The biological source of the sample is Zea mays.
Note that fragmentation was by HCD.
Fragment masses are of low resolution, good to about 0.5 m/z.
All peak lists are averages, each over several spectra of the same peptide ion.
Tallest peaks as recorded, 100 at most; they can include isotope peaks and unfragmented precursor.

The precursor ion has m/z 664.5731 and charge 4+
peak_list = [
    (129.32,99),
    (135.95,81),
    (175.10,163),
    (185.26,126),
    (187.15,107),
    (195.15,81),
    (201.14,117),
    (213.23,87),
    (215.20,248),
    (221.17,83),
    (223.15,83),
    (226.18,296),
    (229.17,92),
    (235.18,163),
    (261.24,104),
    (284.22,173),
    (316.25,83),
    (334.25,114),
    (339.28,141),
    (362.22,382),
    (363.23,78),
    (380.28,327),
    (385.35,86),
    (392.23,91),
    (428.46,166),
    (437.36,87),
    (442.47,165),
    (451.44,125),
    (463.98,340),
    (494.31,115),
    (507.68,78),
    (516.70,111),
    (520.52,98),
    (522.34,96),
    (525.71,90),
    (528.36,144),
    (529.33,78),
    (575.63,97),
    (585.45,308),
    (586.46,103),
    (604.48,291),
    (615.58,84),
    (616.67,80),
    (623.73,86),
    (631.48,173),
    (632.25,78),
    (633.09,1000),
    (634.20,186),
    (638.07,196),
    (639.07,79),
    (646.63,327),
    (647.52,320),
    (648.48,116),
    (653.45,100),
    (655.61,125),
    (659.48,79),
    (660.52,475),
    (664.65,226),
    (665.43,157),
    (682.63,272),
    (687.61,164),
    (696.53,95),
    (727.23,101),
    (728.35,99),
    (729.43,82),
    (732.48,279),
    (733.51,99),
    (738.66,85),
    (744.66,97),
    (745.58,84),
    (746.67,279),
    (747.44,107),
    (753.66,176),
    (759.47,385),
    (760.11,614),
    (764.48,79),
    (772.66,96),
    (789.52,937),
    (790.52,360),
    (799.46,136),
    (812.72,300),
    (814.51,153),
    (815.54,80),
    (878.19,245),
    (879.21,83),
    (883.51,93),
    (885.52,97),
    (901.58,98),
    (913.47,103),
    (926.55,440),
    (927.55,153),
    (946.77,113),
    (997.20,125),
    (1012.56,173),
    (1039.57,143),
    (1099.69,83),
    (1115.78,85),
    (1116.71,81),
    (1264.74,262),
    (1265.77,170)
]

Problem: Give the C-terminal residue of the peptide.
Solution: That is arginine (R).

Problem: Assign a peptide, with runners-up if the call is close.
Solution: EIHPWTHMMEVPQLHGFGPAANR
Certainty: secure

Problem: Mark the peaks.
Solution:
m/z 633.09: y12²⁺
m/z 789.52: y8
m/z 660.52: parent-H2O⁴⁺
m/z 926.55: y9
m/z 759.47: y20³⁺
m/z 362.22: b3-H2O
m/z 790.52: y8 iso1
m/z 463.98: y9²⁺
m/z 380.28: b3
m/z 585.45: y6
m/z 812.72: y15²⁺
m/z 732.48: y7
m/z 682.63: y13²⁺
m/z 1264.74: y12
m/z 215.20: a2
m/z 878.19: y16²⁺
m/z 1265.77: y12 iso1
m/z 175.10: y1
m/z 927.55: y9 iso1
m/z 528.36: y5
m/z 1039.57: y10
m/z 997.20: y18²⁺
m/z 451.44: b7²⁺
m/z 946.77: y17²⁺
m/z 586.46: y6 iso1
m/z 733.51: y7 iso1
m/z 901.58: b7
m/z 520.52: y10²⁺
m/z 696.53: b11²⁺
m/z 883.51: b7-H2O
m/z 764.48: b6
m/z 363.23: b3-H2O iso1

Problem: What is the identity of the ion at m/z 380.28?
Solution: m/z 380.28: b3, the first 3 residues (EIH), charge 1+.

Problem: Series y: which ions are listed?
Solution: y1, y5, y6, y7, y8, y9, y10, y12, y13, y15, y16, y17, y18 and y20.

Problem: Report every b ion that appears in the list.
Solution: b3, b6, b7 and b11.